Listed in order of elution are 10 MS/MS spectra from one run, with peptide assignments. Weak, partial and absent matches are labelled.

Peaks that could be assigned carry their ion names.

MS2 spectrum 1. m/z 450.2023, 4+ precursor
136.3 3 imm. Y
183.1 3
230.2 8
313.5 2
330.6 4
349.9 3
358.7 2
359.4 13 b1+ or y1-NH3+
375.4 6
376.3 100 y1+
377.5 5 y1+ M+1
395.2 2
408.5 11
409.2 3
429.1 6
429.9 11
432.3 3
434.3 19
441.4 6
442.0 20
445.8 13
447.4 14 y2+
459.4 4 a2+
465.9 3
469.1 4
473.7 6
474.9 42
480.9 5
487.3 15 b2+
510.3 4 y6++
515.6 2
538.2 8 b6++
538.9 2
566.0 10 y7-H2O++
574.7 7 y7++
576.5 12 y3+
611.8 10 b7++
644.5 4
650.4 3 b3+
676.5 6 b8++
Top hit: [TMT6plex]-EQYEEEM[Oxidation]EAK[TMT6plex] and a calcium ion in place of two protons (+37.947 Da), position not fixed by the fragments
Certainty: very likely, 90%
Runners-up: none found
Protein: Myosin-6 (Myh6, Q02566); Precursor neutral mass: 1796.780 Da

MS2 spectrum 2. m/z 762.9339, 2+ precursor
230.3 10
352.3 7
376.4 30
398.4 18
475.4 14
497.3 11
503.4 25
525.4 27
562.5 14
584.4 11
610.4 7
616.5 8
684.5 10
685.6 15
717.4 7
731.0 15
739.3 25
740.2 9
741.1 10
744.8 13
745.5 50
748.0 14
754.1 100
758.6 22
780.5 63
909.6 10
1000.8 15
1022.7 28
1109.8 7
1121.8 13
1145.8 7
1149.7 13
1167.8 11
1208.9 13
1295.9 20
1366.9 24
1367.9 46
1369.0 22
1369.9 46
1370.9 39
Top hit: no reliable match
Precursor neutral mass: 1523.853 Da

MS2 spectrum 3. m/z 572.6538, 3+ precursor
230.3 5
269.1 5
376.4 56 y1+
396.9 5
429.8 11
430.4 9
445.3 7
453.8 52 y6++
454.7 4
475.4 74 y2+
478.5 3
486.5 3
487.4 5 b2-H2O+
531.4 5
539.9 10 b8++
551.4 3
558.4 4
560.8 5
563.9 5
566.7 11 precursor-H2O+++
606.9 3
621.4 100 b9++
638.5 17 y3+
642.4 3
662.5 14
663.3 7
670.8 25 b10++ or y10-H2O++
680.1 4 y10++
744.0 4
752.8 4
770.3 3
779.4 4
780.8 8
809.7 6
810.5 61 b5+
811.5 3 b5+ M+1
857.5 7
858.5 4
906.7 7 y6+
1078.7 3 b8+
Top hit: [TMT6plex]-QFGTFPGNYVK[TMT6plex]
Certainty: near certain, 99%
Runners-up: none found
Modifications: a TMT 6/10/11-plex tag on the N-terminus and a TMT 6/10/11-plex tag on K11; Theoretical neutral mass: 1714.9448 Da; Precursor mass error: -3.1 ppm; Protein: Sorbin and SH3 domain-containing protein 1 (Sorbs1, Q62417); Precursor neutral mass: 1714.940 Da; Order not shown by the fragments: F2-F5, P6-N8

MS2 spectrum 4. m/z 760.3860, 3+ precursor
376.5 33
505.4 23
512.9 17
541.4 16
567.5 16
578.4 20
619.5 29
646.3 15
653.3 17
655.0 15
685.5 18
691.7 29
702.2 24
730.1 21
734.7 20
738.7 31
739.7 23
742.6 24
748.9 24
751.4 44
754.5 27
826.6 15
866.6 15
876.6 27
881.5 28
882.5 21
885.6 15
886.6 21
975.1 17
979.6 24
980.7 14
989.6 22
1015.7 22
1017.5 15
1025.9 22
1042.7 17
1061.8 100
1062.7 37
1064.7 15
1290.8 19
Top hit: no peptide assigned
Precursor neutral mass: 2278.136 Da

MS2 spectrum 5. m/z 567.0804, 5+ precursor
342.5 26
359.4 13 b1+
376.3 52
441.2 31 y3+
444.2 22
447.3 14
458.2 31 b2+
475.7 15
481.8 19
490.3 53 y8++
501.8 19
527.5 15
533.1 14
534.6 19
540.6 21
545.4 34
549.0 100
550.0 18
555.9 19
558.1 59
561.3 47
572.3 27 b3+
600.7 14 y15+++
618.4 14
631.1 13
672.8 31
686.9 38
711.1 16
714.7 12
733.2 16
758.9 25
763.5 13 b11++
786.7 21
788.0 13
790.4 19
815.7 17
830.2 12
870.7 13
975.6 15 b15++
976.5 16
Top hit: [TMT6plex]-EVNENFAIDLIAQQPVNEVEHR with a calcium ion in place of two protons (+37.947 Da); the site is not settled
Certainty: toss-up, 40%
Runners-up: another sequence or form [toss-up, 60%]
Precursor neutral mass: 2830.366 Da

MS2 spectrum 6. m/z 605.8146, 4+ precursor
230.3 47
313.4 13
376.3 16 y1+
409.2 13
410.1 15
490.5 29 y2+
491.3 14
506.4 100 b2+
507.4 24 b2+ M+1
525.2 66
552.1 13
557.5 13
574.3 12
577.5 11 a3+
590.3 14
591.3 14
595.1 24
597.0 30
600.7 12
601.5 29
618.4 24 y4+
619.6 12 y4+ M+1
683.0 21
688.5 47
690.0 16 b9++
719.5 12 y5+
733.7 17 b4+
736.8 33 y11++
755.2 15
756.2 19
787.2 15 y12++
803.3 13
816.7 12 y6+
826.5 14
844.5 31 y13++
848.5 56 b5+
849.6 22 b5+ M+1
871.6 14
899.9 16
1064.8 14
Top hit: [TMT6plex]-YLVQDTDEFILPTGANK[TMT6plex] + a calcium ion in place of two protons (+37.947 Da) (site open)
Certainty: very likely, 90%
Runners-up: none found
Protein: Mitochondrial import inner membrane translocase subunit Tim23 (Timm23, Q9WTQ8); Precursor neutral mass: 2419.229 Da

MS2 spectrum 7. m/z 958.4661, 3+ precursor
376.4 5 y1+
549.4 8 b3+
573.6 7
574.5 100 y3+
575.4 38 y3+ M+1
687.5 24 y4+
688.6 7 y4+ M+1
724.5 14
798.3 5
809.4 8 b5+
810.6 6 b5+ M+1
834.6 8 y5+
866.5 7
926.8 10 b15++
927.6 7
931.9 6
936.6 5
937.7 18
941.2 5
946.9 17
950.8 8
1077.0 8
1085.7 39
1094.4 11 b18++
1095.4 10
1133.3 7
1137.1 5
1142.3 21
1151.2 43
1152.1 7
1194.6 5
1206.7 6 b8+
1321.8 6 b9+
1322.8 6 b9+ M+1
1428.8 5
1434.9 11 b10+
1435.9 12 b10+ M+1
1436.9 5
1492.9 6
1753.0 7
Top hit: [TMT6plex]-N[Deamidated]GFPYFSYDLGSGDTSTM[Oxidation]IPTK[TMT6plex]
Certainty: very likely, 85%
Runners-up: another sequence or form [long shot, 15%]
Modifications: a TMT 6/10/11-plex tag on the N-terminus, deamidation on N1, oxidation on M18 and a TMT 6/10/11-plex tag on K22; Theoretical neutral mass: 2872.3883 Da; Precursor mass error: -4.1 ppm; Protein: Laminin subunit alpha-2 (Lama2, Q60675); Precursor neutral mass: 2872.376 Da; Order not shown by the fragments: N1-F3, P4-Y5, F6-Y8, G11-T15, S16-T17, P20-T21

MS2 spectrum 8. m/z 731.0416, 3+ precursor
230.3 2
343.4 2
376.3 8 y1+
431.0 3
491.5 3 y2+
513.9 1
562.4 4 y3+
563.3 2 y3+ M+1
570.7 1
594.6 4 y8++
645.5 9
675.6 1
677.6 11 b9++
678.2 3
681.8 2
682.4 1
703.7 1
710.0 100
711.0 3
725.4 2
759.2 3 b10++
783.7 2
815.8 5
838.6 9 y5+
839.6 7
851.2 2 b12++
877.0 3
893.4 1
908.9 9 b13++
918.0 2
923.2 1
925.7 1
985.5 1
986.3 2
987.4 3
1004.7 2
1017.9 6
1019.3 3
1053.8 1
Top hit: [TMT6plex]-LM[Oxidation]C[Carbamidomethyl]PQEIVDYIADK[TMT6plex] with a sodium ion in place of a proton (+21.982 Da); the site is not settled
Certainty: toss-up, 40%
Runners-up: another sequence or form [toss-up, 60%]
Precursor neutral mass: 2190.103 Da

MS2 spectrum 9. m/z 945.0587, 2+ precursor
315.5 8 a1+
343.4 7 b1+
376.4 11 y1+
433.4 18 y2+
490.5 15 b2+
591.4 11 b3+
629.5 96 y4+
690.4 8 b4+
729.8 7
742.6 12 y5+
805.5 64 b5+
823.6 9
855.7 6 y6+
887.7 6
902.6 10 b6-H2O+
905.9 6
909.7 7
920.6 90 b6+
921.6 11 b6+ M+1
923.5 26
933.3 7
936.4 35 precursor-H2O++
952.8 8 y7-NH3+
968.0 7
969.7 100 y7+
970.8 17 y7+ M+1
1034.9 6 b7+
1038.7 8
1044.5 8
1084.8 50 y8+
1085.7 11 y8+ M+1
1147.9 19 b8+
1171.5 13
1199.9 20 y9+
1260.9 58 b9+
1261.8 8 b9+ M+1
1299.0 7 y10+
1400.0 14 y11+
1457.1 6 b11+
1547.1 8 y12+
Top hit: [TMT6plex]-IFTVDN[Deamidated]NLLPVGK[TMT6plex]
Certainty: near certain, 98%
Runners-up: none found
Modifications: a TMT 6/10/11-plex tag on the N-terminus, deamidation on N6 and a TMT 6/10/11-plex tag on K13; Theoretical neutral mass: 1888.1075 Da; Precursor mass error: -2.5 ppm; Protein: Complement C3 (C3, P01027); Precursor neutral mass: 1888.103 Da; Order not shown by the fragments: P10-V11

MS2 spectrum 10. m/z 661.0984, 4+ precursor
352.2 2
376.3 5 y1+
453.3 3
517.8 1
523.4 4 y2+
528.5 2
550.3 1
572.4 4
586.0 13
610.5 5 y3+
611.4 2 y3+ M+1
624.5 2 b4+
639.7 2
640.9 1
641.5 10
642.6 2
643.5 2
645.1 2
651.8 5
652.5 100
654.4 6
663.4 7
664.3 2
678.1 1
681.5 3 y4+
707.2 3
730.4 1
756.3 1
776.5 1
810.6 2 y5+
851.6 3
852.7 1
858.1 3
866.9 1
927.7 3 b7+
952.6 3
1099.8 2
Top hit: [TMT6plex]-LAPITSDPTEAAAVGAVEASFK[TMT6plex] + a calcium ion in place of two protons (+37.947 Da) (site open)
Certainty: toss-up, 40%
Runners-up: another sequence or form [toss-up, 60%]
Precursor neutral mass: 2640.364 Da

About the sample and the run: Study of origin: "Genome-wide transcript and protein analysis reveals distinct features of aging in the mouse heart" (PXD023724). Sample: Mus musculus. The protease used was trypsin. Acquired on Orbitrap Fusion with CID. The fragment scans are low resolution (about ±0.5 m/z).